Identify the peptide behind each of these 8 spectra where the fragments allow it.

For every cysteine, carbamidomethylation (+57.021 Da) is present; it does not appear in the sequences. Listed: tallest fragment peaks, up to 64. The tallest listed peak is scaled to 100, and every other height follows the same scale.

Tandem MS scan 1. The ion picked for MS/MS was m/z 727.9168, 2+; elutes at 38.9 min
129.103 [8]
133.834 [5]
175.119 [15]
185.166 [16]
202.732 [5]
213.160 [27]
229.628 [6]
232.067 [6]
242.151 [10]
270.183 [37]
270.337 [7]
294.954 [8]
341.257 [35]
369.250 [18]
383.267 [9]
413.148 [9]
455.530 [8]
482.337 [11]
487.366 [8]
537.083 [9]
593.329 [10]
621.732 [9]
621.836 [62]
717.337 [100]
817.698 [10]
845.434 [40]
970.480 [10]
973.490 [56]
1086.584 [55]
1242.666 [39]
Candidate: IVGVLQKPQMGER (0.99)
Fragment annotation:
129.103 [8] = none
133.834 [5] = none
175.119 [15] = y1+
185.166 [16] = a2+
202.732 [5] = none
213.160 [27] = b2+
229.628 [6] = none
232.067 [6] = none
242.151 [10] = int(LQ)
270.183 [37] = b3+
270.337 [7] = none
294.954 [8] = none
341.257 [35] = a4+
369.250 [18] = b4+
383.267 [9] = none
413.148 [9] = none
455.530 [8] = none
482.337 [11] = b5+
487.366 [8] = none
537.083 [9] = none
593.329 [10] = y10++
621.732 [9] = none
621.836 [62] = y11++
717.337 [100] = y6+
817.698 [10] = none
845.434 [40] = y7+
970.480 [10] = none
973.490 [56] = y8+
1086.584 [55] = y9+
1242.666 [39] = y11+

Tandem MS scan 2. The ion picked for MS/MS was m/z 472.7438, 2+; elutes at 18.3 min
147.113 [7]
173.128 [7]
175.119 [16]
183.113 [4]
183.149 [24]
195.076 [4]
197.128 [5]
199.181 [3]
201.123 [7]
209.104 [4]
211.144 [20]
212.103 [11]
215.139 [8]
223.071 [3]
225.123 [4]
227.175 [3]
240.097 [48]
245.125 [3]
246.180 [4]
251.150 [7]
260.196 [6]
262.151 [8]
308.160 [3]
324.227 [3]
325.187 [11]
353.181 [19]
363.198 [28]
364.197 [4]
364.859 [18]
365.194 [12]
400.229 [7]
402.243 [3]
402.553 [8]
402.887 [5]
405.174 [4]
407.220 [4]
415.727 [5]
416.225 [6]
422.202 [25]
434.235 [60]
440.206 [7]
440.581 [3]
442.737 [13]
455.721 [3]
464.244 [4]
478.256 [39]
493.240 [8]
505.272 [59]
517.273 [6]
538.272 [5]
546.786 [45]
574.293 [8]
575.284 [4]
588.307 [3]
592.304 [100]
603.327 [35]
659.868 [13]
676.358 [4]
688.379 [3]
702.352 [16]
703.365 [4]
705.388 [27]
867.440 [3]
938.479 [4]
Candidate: (-17.03)-QQLSAATSR (0.99)
Fragment annotation:
147.113 [7] = none
173.128 [7] = int(LS-CO)
175.119 [16] = y1+
183.113 [4] = int(LS-H2O)
183.149 [24] = none
195.076 [4] = none
197.128 [5] = none
199.181 [3] = none
201.123 [7] = int(LS)
209.104 [4] = none
211.144 [20] = none
212.103 [11] = a2+
215.139 [8] = none
223.071 [3] = b2-NH3+
225.123 [4] = none
227.175 [3] = none
240.097 [48] = b2+
245.125 [3] = y2-NH3+
246.180 [4] = none
251.150 [7] = none
260.196 [6] = none
262.151 [8] = y2+
308.160 [3] = none
324.227 [3] = none
325.187 [11] = a3+
353.181 [19] = b3+
363.198 [28] = y3+
364.197 [4] = none
364.859 [18] = none
365.194 [12] = none
400.229 [7] = none
402.243 [3] = none
402.553 [8] = none
402.887 [5] = none
405.174 [4] = none
407.220 [4] = none
415.727 [5] = none
416.225 [6] = y4-H2O+
422.202 [25] = b4-H2O+
434.235 [60] = y4+
440.206 [7] = none
440.581 [3] = none
442.737 [13] = none
455.721 [3] = none
464.244 [4] = none
478.256 [39] = none
493.240 [8] = b5-H2O+
505.272 [59] = y5+
517.273 [6] = none
538.272 [5] = none
546.786 [45] = none
574.293 [8] = y6-H2O+
575.284 [4] = none
588.307 [3] = none
592.304 [100] = y6+
603.327 [35] = none
659.868 [13] = none
676.358 [4] = none
688.379 [3] = none
702.352 [16] = none
703.365 [4] = none
705.388 [27] = y7+
867.440 [3] = none
938.479 [4] = none

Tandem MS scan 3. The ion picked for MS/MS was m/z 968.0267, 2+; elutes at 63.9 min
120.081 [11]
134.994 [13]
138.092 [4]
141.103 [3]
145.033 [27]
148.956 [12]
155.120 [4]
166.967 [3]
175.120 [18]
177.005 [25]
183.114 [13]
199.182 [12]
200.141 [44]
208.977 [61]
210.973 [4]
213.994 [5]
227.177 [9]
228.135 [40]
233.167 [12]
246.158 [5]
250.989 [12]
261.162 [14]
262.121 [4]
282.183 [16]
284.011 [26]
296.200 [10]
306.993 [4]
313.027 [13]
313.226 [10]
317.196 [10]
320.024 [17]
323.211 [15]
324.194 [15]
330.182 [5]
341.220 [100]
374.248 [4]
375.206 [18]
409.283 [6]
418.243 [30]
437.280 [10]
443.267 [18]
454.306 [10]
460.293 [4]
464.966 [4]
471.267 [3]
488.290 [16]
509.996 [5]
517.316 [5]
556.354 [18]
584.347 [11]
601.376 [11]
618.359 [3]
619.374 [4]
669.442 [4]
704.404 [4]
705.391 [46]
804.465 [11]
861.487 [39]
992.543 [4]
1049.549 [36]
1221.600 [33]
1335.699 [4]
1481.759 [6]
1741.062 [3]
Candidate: NLIIFLGDGMGVSTVTAAR (0.99)
Fragment annotation:
120.081 [11] = F immonium
134.994 [13] = none
138.092 [4] = none
141.103 [3] = none
145.033 [27] = none
148.956 [12] = none
155.120 [4] = none
166.967 [3] = none
175.120 [18] = y1+
177.005 [25] = none
183.114 [13] = none
199.182 [12] = int(LI-CO)
200.141 [44] = a2+
208.977 [61] = none
210.973 [4] = none
213.994 [5] = none
227.177 [9] = int(LI)
228.135 [40] = b2+
233.167 [12] = int(IF-CO)
246.158 [5] = y2+
250.989 [12] = none
261.162 [14] = int(IF)
262.121 [4] = none
282.183 [16] = none
284.011 [26] = none
296.200 [10] = none
306.993 [4] = none
313.027 [13] = none
313.226 [10] = a3+
317.196 [10] = y3+
320.024 [17] = none
323.211 [15] = b3-H2O+
324.194 [15] = b3-NH3+
330.182 [5] = none
341.220 [100] = b3+
374.248 [4] = int(IIF)
375.206 [18] = none
409.283 [6] = none
418.243 [30] = y4+
437.280 [10] = b4-NH3+
443.267 [18] = none
454.306 [10] = b4+
460.293 [4] = none
464.966 [4] = none
471.267 [3] = none
488.290 [16] = none
509.996 [5] = none
517.316 [5] = y5+
556.354 [18] = none
584.347 [11] = b5-NH3+
601.376 [11] = b5+
618.359 [3] = y6+
619.374 [4] = none
669.442 [4] = none
704.404 [4] = none
705.391 [46] = y7+
804.465 [11] = y8+
861.487 [39] = y9+
992.543 [4] = none
1049.549 [36] = y11+
1221.600 [33] = y13+
1335.699 [4] = none
1481.759 [6] = y15+
1741.062 [3] = none

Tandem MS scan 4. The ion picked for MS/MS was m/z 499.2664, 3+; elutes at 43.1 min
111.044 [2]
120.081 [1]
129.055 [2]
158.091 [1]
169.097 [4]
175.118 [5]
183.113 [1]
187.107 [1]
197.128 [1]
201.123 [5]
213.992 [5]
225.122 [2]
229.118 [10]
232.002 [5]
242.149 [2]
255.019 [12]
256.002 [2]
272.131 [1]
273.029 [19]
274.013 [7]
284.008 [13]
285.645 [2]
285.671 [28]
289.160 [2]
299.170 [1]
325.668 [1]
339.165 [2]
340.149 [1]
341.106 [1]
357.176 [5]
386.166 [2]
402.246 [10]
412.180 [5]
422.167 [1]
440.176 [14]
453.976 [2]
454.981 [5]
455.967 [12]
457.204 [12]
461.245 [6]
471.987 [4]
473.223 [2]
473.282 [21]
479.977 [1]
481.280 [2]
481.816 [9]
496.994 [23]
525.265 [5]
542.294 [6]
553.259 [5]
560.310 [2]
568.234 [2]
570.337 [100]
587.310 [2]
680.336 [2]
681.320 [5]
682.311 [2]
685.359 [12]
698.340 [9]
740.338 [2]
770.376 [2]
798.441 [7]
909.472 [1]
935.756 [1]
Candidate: N(+0.98)GVNALQLDPALNR (0.75); else NGVN(+0.98)ALQLDPALNR (0.25)
These differ only in where the modification sits.
Fragment annotation for the first candidate:
111.044 [2] = none
120.081 [1] = none
129.055 [2] = none
158.091 [1] = y1-NH3+
169.097 [4] = int(PA)
175.118 [5] = y1+
183.113 [1] = none
187.107 [1] = none
197.128 [1] = none
201.123 [5] = int(LD-CO)
213.992 [5] = none
225.122 [2] = none
229.118 [10] = int(LD)
232.002 [5] = none
242.149 [2] = int(LQ)
255.019 [12] = none
256.002 [2] = none
272.131 [1] = y2-NH3+
273.029 [19] = none
274.013 [7] = none
284.008 [13] = none
285.645 [2] = none
285.671 [28] = y5++
289.160 [2] = y2+
299.170 [1] = int(NAL)
325.668 [1] = none
339.165 [2] = none
340.149 [1] = none
341.106 [1] = none
357.176 [5] = int(QLD)
386.166 [2] = b4+
402.246 [10] = y3+
412.180 [5] = none
422.167 [1] = none
440.176 [14] = b5-NH3+
453.976 [2] = none
454.981 [5] = none
455.967 [12] = none
457.204 [12] = b5+
461.245 [6] = none
471.987 [4] = none
473.223 [2] = none
473.282 [21] = y4+
479.977 [1] = none
481.280 [2] = none
481.816 [9] = none
496.994 [23] = none
525.265 [5] = none
542.294 [6] = none
553.259 [5] = b6-NH3+
560.310 [2] = none
568.234 [2] = none
570.337 [100] = y5+
587.310 [2] = none
680.336 [2] = b7-H2O+
681.320 [5] = b7-NH3+
682.311 [2] = none
685.359 [12] = y6+
698.340 [9] = b7+
740.338 [2] = none
770.376 [2] = none
798.441 [7] = y7+
909.472 [1] = y8-NH3+
935.756 [1] = none

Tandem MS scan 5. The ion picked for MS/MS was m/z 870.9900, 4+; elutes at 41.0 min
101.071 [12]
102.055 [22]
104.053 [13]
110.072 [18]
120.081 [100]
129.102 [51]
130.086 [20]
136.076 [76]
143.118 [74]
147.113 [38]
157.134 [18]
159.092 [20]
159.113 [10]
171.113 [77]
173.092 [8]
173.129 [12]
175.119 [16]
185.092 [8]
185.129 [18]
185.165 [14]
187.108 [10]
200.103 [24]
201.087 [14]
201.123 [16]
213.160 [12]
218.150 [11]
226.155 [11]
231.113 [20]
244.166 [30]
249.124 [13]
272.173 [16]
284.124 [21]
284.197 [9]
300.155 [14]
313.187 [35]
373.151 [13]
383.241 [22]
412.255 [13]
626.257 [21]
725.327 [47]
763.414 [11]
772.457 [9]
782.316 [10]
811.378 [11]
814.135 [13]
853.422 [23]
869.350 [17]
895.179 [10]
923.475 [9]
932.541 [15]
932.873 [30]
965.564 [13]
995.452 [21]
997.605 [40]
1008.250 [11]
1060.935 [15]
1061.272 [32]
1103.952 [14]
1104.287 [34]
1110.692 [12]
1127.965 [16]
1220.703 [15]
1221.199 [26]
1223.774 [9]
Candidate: VAEGTQVLELPFKGDDITMVLILPKPEKSLAK selected as M+1 (0.55); else VAEGTQ(+0.98)VLELPFKGDDITMVLILPKPEKSLAK (0.30)
A deamidated peptide is hard to tell from a heavier isotope of the unmodified one.
Fragment annotation for the first candidate:
101.071 [12] = Q immonium
102.055 [22] = E immonium
104.053 [13] = M immonium
110.072 [18] = none
120.081 [100] = F immonium
129.102 [51] = y1-H2O+
130.086 [20] = y1-NH3+
136.076 [76] = none
143.118 [74] = a2+
147.113 [38] = y1+
157.134 [18] = none
159.092 [20] = none
159.113 [10] = none
171.113 [77] = b2+
173.092 [8] = none
173.129 [12] = none
175.119 [16] = none
185.092 [8] = none
185.129 [18] = none
185.165 [14] = none
187.108 [10] = none
200.103 [24] = none
201.087 [14] = none
201.123 [16] = y2-NH3+
213.160 [12] = none
218.150 [11] = y2+
226.155 [11] = none
231.113 [20] = none
244.166 [30] = none
249.124 [13] = none
272.173 [16] = none
284.124 [21] = none
284.197 [9] = none
300.155 [14] = b3+
313.187 [35] = none
373.151 [13] = none
383.241 [22] = none
412.255 [13] = none
626.257 [21] = none
725.327 [47] = none
763.414 [11] = none
772.457 [9] = y7+
782.316 [10] = none
811.378 [11] = none
814.135 [13] = y22+++
853.422 [23] = none
869.350 [17] = none
895.179 [10] = none
923.475 [9] = none
932.541 [15] = y25+++
932.873 [30] = y25+++ 13C
965.564 [13] = y26+++
995.452 [21] = none
997.605 [40] = y9+
1008.250 [11] = y27+++
1060.935 [15] = y29+++
1061.272 [32] = y29+++ 13C
1103.952 [14] = y30+++
1104.287 [34] = y30+++ 13C
1110.692 [12] = y10+
1127.965 [16] = none
1220.703 [15] = y22++
1221.199 [26] = y22++ 13C
1223.774 [9] = y11+

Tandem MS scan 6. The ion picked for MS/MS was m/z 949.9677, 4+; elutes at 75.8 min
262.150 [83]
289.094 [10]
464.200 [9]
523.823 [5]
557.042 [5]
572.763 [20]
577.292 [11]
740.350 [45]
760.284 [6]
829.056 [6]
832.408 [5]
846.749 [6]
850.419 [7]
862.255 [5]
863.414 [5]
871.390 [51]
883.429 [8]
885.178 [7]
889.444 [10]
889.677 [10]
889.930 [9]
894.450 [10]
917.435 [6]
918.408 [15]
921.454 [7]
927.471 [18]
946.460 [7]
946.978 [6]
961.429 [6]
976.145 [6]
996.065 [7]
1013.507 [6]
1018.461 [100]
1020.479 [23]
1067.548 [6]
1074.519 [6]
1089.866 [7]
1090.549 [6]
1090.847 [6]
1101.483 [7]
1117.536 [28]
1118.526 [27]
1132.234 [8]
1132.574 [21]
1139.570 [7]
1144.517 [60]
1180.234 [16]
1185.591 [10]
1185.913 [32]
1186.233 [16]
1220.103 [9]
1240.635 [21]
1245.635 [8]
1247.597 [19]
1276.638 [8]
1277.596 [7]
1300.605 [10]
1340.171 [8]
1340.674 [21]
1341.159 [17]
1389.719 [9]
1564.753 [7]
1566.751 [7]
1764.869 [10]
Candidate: LECGANDMKVSLGKCQLKSLGFDKVFMYLSDSR (0.99)
Fragment annotation:
262.150 [83] = y2+
289.094 [10] = int(CQ)
464.200 [9] = none
523.823 [5] = none
557.042 [5] = none
572.763 [20] = none
577.292 [11] = y5+
740.350 [45] = y6+
760.284 [6] = b7+
829.056 [6] = none
832.408 [5] = none
846.749 [6] = none
850.419 [7] = none
862.255 [5] = none
863.414 [5] = none
871.390 [51] = y7+
883.429 [8] = none
885.178 [7] = none
889.444 [10] = none
889.677 [10] = none
889.930 [9] = none
894.450 [10] = none
917.435 [6] = none
918.408 [15] = none
921.454 [7] = none
927.471 [18] = none
946.460 [7] = none
946.978 [6] = y16++
961.429 [6] = none
976.145 [6] = b26+++
996.065 [7] = none
1013.507 [6] = none
1018.461 [100] = y8+
1020.479 [23] = none
1067.548 [6] = y18++
1074.519 [6] = none
1089.866 [7] = none
1090.549 [6] = none
1090.847 [6] = none
1101.483 [7] = b10-NH3+
1117.536 [28] = y9+
1118.526 [27] = none
1132.234 [8] = y30+++
1132.574 [21] = y30+++ 13C
1139.570 [7] = none
1144.517 [60] = none
1180.234 [16] = none
1185.591 [10] = y31+++
1185.913 [32] = none
1186.233 [16] = none
1220.103 [9] = none
1240.635 [21] = none
1245.635 [8] = y10+
1247.597 [19] = none
1276.638 [8] = b23++
1277.596 [7] = none
1300.605 [10] = b12-H2O+
1340.171 [8] = y23++
1340.674 [21] = b24++
1341.159 [17] = none
1389.719 [9] = y24++
1564.753 [7] = y13+
1566.751 [7] = none
1764.869 [10] = y15+

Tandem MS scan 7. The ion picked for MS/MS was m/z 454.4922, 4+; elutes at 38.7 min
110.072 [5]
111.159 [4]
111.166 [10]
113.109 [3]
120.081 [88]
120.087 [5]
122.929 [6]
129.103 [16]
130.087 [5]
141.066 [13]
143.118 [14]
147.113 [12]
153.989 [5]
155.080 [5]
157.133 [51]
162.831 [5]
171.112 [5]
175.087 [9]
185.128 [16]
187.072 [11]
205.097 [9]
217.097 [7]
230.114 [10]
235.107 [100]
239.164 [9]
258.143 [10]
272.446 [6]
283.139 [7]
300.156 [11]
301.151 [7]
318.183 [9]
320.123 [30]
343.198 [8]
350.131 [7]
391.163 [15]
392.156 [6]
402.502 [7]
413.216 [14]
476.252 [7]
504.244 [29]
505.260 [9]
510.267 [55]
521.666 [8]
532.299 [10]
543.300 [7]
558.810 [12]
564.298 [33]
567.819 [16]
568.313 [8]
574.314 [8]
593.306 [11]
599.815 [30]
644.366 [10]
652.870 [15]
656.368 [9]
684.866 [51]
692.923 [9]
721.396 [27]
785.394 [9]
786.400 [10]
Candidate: IADFGLATQLKM(+15.99)PHEK (0.99)
Fragment annotation:
110.072 [5] = H immonium
111.159 [4] = none
111.166 [10] = none
113.109 [3] = none
120.081 [88] = F immonium
120.087 [5] = none
122.929 [6] = none
129.103 [16] = y1-H2O+
130.087 [5] = y1-NH3+
141.066 [13] = none
143.118 [14] = int(GL-CO)
147.113 [12] = y1+
153.989 [5] = none
155.080 [5] = none
157.133 [51] = a2+
162.831 [5] = none
171.112 [5] = int(GL)
175.087 [9] = none
185.128 [16] = b2+
187.072 [11] = int(AD)
205.097 [9] = int(FG)
217.097 [7] = none
230.114 [10] = int(TQ)
235.107 [100] = none
239.164 [9] = none
258.143 [10] = y2-H2O+
272.446 [6] = none
283.139 [7] = int(ATQ-H2O)
300.156 [11] = b3+
301.151 [7] = int(ATQ)
318.183 [9] = int(FGL)
320.123 [30] = int(DFG)
343.198 [8] = int(TQL)
350.131 [7] = none
391.163 [15] = int(ADFG)
392.156 [6] = none
402.502 [7] = none
413.216 [14] = y3+
476.252 [7] = a5+
504.244 [29] = b5+
505.260 [9] = y8-NH3++
510.267 [55] = y4+
521.666 [8] = none
532.299 [10] = y9-CH4SO++
543.300 [7] = none
558.810 [12] = none
564.298 [33] = y9++
567.819 [16] = y10-CH4SO++
568.313 [8] = none
574.314 [8] = none
593.306 [11] = y5-CH4SO+
599.815 [30] = y10++
644.366 [10] = none
652.870 [15] = y12-CH4SO++
656.368 [9] = none
684.866 [51] = y12++
692.923 [9] = none
721.396 [27] = y6-CH4SO+
785.394 [9] = y6+
786.400 [10] = y6+ 13C

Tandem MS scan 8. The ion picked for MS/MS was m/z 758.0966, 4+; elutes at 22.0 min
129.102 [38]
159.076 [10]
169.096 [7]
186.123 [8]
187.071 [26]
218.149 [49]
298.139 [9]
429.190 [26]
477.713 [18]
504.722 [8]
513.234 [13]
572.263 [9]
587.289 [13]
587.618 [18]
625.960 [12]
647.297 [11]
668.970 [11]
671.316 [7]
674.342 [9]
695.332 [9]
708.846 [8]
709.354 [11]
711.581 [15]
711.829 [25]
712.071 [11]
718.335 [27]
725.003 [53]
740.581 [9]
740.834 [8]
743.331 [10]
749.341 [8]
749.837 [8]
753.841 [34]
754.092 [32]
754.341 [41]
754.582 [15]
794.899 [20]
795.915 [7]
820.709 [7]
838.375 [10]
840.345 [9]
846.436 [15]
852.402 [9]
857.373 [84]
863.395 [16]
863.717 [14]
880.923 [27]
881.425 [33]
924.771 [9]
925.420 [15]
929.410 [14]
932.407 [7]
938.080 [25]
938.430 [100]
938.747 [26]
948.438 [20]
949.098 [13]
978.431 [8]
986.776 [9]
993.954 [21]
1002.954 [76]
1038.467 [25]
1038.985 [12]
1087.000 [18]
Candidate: ADAGKEGNNPAEN(+0.98)GDAKTDQAQKAEGAGDAK (0.99)
Fragment annotation:
129.102 [38] = y1-H2O+
159.076 [10] = a2+
169.096 [7] = int(PA)
186.123 [8] = int(GK)
187.071 [26] = b2+
218.149 [49] = y2+
298.139 [9] = int(PAE)
429.190 [26] = b9++
477.713 [18] = b10++
504.722 [8] = b11-NH3++
513.234 [13] = b11++
572.263 [9] = b6+
587.289 [13] = none
587.618 [18] = y18+++
625.960 [12] = y19+++
647.297 [11] = y7+
668.970 [11] = y20+++
671.316 [7] = none
674.342 [9] = none
695.332 [9] = y14++
708.846 [8] = none
709.354 [11] = none
711.581 [15] = y29++++
711.829 [25] = y29++++ 13C
712.071 [11] = none
718.335 [27] = y8+
725.003 [53] = y22+++
740.581 [9] = none
740.834 [8] = none
743.331 [10] = b8+
749.341 [8] = none
749.837 [8] = none
753.841 [34] = precursor-NH3++++
754.092 [32] = precursor-NH3++++ 13C
754.341 [41] = precursor-NH3++++ 13C2
754.582 [15] = none
794.899 [20] = y16++
795.915 [7] = none
820.709 [7] = none
838.375 [10] = none
840.345 [9] = b9-NH3+
846.436 [15] = y9+
852.402 [9] = none
857.373 [84] = b9+
863.395 [16] = none
863.717 [14] = none
880.923 [27] = y18++
881.425 [33] = y18++ 13C
924.771 [9] = none
925.420 [15] = none
929.410 [14] = none
932.407 [7] = none
938.080 [25] = b29+++
938.430 [100] = y19++
938.747 [26] = none
948.438 [20] = y29+++
949.098 [13] = none
978.431 [8] = none
986.776 [9] = y30+++
993.954 [21] = y20-H2O++
1002.954 [76] = y20++
1038.467 [25] = y21++
1038.985 [12] = none
1087.000 [18] = y22++

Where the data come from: Source organism: Homo sapiens. enzyme=trypsin. Fragmentation was done with HCD.